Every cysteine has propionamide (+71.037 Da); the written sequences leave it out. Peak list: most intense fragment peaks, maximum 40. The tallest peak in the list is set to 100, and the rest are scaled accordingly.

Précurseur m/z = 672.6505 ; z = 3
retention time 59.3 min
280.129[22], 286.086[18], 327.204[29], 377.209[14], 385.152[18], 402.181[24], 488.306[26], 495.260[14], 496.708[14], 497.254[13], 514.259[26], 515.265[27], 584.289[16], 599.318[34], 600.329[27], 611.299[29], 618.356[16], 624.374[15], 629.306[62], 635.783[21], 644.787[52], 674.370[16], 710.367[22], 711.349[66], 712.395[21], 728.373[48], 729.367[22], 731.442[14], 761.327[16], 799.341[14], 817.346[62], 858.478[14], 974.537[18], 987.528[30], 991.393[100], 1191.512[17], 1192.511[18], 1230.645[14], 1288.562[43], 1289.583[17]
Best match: QCVINVPSLCGMDHTEK (prob. 99%)
Elemental formula: C83H138N24O28S3
Theoretical neutral mass: 2014.9275 Da
Share of listed intensity explained: 66%
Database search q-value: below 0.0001
Measured neutral mass: 2014.930 Da
Annotated peaks: 286.09 b2-NH3 | 327.20 internal VIN | 377.21 y3 | 385.15 b3-NH3 | 402.18 b3 | 497.25 b4-H2O | 514.26 y4 | 515.27 b4 | 611.30 b5-H2O | 629.31 b5 | 635.78 y11-H2O(2+) | 644.79 y11(2+) | 710.37 b6-H2O | 711.35 b6-NH3 | 728.37 b6 | 799.34 y7-H2O | 817.35 y7 | 991.39 y8 | 1191.51 y10 | 1192.51 y10 M+1 | 1288.56 y11

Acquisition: Sample origin: Homo sapiens. Sample conditions: material: cerebral cortex; clinical group: chronic traumatic encephalopathy; extract: sarkosyl-insoluble fraction. Protein digestion was performed with trypsin. MS instrument: timsTOF Pro.